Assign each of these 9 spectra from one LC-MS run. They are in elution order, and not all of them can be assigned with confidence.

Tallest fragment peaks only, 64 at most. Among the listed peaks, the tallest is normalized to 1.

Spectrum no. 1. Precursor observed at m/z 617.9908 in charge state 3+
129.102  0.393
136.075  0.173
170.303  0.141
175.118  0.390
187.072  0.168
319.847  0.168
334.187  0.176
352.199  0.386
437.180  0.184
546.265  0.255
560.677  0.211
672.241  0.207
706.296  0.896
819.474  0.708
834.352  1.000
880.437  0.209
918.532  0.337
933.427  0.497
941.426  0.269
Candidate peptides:
1. ITHLPTGVVVQC(+57.02)QNER at M+1 | high
Peak labels:
175.118	y1
334.187	b3-H2O
352.199	b3
546.265	y4
706.296	y5
819.474	b8
834.352	y6
918.532	b9
933.427	y7

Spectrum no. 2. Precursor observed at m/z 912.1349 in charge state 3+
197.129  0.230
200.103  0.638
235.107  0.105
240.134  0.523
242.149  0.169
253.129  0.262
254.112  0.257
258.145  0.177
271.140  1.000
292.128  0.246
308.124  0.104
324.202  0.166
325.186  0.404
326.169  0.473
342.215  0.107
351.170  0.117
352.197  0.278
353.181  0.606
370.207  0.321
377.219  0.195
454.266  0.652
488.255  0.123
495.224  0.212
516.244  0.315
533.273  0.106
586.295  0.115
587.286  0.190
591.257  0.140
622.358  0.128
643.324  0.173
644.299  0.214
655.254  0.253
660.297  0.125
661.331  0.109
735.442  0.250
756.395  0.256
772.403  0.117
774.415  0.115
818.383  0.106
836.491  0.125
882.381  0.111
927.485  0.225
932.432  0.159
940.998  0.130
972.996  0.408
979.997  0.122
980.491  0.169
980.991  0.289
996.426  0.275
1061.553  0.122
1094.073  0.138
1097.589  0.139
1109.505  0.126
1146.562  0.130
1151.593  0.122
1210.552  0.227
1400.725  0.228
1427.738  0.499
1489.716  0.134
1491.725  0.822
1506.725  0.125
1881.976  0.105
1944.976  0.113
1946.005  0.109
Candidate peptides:
1. QAAVYAGIP(+15.99)VEKPALTLNNLC(+57.02)GSGM(+15.99)K | low
Peak labels:
200.103	b2
235.107	int YA
240.134	int EK-H2O
242.149	int AAV
253.129	b3-H2O
254.112	b3-NH3
258.145	int EK
271.140	b3
292.128	int YAG
342.215	a4
351.170	y3
352.197	b4-H2O
353.181	b4-NH3
370.207	b4
454.266	int VEKP
495.224	y5
516.244	b5-NH3
533.273	b5
586.295	b6-H2O
587.286	b6-NH3
591.257	y6-CH4SO
643.324	b7-H2O
644.299	b7-NH3
655.254	y6
661.331	b7
774.415	b8
818.383	y8-CH4SO
882.381	y8
980.991	y18++
996.426	y9
1109.505	y10
1146.562	y11-CH4SO
1210.552	y11
1427.738	y14-CH4SO
1491.725	y14

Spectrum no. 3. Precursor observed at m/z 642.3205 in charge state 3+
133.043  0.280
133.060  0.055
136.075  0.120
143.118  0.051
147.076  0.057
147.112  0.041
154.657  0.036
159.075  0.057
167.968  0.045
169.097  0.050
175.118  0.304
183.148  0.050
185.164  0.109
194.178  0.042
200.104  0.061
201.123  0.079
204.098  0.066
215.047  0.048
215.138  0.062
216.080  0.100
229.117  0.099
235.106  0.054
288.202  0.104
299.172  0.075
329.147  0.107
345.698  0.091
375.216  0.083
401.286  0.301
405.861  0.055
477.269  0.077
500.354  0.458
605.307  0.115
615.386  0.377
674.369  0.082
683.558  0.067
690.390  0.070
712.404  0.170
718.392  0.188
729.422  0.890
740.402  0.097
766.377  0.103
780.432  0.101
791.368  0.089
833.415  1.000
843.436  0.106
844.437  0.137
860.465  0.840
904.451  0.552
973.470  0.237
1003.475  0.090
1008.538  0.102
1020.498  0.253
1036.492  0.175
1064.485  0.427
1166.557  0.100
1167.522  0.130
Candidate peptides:
1. AFRETIDAC(+57.02)MNDVLLR at M+1 | very high
Peak labels:
133.043	Imm-C(cam)
175.118	y1
201.123	int ID-CO
215.138	int TI
229.117	int ID
288.202	y2
329.147	int NDV
375.216	b3
401.286	y3
500.354	y4
605.307	b5
615.386	y5
690.390	a6
712.404	y6-NH3
718.392	b6
729.422	y6
766.377	y13-H2O++
833.415	b7
843.436	y7-NH3
844.437	y7-NH3 isotope
860.465	y7
904.451	b8
1003.475	y8-NH3
1020.498	y8
1036.492	a9
1064.485	b9

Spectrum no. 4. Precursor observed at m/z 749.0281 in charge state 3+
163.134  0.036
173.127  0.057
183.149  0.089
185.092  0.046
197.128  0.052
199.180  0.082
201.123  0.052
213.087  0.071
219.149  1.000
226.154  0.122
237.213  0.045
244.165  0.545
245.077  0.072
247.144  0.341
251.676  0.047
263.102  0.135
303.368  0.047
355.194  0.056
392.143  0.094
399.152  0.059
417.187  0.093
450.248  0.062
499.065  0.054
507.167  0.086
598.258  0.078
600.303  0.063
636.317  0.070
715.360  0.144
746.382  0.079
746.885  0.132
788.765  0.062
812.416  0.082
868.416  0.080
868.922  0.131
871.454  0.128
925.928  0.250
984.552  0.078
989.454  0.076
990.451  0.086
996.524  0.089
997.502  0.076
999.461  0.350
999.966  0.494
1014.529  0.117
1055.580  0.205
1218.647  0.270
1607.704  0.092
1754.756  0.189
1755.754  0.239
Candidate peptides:
1. FVFDEDSWYAIRPSGTEPK at M+1 | very high
Peak labels:
185.092	int PS
219.149	a2
226.154	y2-H2O
244.165	y2
245.077	int DE
247.144	b2
263.102	int FD
355.194	y3-H2O
392.143	int FDE
507.167	int FDED
600.303	y6-H2O
715.360	y7
746.382	y13++
746.885	y13++ isotope
868.416	y15++
868.922	y15++ isotope
871.454	y8
925.928	y16++
984.552	y9
990.451	y17-H2O++
999.461	y17++
999.966	y17++ isotope
1055.580	y10
1218.647	y11

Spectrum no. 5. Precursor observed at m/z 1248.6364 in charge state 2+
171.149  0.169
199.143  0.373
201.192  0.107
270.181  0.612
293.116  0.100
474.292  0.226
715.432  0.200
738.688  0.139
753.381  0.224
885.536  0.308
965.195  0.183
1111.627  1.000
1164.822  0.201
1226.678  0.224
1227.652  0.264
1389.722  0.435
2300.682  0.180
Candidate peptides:
1. VVALSDSN(+0.98)GYVYDPEGIQLDIVK at M+1 | high
2. VVALSDSNGYVYDPEGIQLDIVK at M+2 | very low
Peak labels, assuming the first:
171.149	a2
199.143	b2
270.181	b3
474.292	y4
715.432	y6
885.536	y8
1111.627	y10
1389.722	y12

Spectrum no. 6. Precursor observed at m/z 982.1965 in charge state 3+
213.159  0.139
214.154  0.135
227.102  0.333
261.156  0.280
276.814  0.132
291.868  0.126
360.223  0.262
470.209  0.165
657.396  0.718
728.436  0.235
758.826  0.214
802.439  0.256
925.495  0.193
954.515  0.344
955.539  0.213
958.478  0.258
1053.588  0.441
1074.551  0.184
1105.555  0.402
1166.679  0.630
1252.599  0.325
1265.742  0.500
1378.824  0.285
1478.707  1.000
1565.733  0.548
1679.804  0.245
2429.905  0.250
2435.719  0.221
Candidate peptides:
1. KVAPLTGSAEVLVLSPEFFDDAPSIVNK at M+1 | high
Peak labels:
213.159	int VL
227.102	int PE
261.156	y2
360.223	y3
657.396	y6
728.436	y7
954.515	b10
958.478	y9
1053.588	b11
1105.555	y10
1166.679	b12
1252.599	y11
1265.742	b13
1378.824	b14
1478.707	y13
1565.733	y14

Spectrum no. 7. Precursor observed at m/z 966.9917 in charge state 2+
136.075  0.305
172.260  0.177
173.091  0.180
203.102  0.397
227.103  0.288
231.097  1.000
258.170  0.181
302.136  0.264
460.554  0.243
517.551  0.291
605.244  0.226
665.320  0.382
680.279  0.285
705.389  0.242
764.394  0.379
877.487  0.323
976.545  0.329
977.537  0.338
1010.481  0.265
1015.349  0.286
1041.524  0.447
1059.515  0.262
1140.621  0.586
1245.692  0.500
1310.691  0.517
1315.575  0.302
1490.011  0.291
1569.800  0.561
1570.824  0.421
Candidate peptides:
1. TEATGYGLVYIVEEM(+15.99)LK at M+1 | high
Peak labels:
136.075	Imm-Y
203.102	a2
231.097	b2
302.136	b3
665.320	y5
680.279	b7
764.394	y6
877.487	y7
976.545	y8-CH4SO

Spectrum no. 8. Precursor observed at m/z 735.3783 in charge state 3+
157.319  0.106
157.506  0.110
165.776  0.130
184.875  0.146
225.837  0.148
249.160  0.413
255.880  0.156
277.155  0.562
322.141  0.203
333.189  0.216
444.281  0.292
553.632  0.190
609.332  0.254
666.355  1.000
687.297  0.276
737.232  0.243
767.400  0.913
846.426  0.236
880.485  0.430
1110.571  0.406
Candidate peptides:
1. LYLPTEEM(+15.99)VTEITGYIGTR at M+2 | high
Peak labels:
249.160	a2
277.155	b2
322.141	int TGY
333.189	y3
609.332	y5
666.355	y6
767.400	y7
846.426	b7
880.485	y8
1110.571	y10

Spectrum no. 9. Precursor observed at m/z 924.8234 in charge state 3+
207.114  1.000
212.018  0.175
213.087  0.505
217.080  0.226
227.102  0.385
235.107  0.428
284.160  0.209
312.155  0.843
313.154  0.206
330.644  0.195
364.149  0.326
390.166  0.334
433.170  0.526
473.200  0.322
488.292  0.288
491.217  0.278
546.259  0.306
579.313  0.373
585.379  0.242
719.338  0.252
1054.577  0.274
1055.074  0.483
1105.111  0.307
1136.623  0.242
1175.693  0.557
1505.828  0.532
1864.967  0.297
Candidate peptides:
1. SFESIVPEYTIDTILSNYIVKNPK at M+2 | high
Peak labels:
207.114	a2
235.107	b2
364.149	b3
433.170	b4-H2O
488.292	y8++
491.217	int PEYT
546.259	b5-H2O
585.379	y5
1054.577	y18++
1055.074	y18++ isotope
1175.693	y10

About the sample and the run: Organisms in this study: Anaerostipes caccae and Pseudoramibacter alactolyticus. Sample details: material: cells; time: mid-exponential phase. Digest: trypsin. Fragmentation: HCD; instrument: Q Exactive.